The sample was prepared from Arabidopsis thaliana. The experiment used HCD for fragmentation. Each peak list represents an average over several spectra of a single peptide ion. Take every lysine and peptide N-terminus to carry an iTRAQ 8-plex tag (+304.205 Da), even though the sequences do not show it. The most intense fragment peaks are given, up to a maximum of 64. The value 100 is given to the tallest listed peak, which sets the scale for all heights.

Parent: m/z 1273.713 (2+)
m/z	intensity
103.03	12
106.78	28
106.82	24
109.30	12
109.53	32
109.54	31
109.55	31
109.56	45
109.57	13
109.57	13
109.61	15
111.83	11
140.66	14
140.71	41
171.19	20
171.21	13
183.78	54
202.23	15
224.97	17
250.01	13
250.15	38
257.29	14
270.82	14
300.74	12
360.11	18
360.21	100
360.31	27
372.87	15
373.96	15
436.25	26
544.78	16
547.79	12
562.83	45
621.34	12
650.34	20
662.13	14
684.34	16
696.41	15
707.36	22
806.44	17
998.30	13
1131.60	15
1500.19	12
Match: MVDGVPLVIPEVNPEAMK, 0.60
Labelled peaks:
103.03	12	?
106.78	28	?
106.82	24	?
109.30	12	?
109.53	32	?
109.54	31	?
109.55	31	?
109.56	45	?
109.57	13	?
109.57	13	?
109.61	15	?
111.83	11	?
140.66	14	?
140.71	41	?
171.19	20	?
171.21	13	?
183.78	54	?
202.23	15	?
224.97	17	?
250.01	13	?
250.15	38	?
257.29	14	?
270.82	14	?
300.74	12	?
360.11	18	?
360.21	100	?
360.31	27	?
372.87	15	?
373.96	15	?
436.25	26	b1
544.78	16	?
547.79	12	?
562.83	45	?
621.34	12	?
650.34	20	b3
662.13	14	?
684.34	16	?
696.41	15	?
707.36	22	b4
806.44	17	b5
998.30	13	?
1131.60	15	?
1500.19	12	?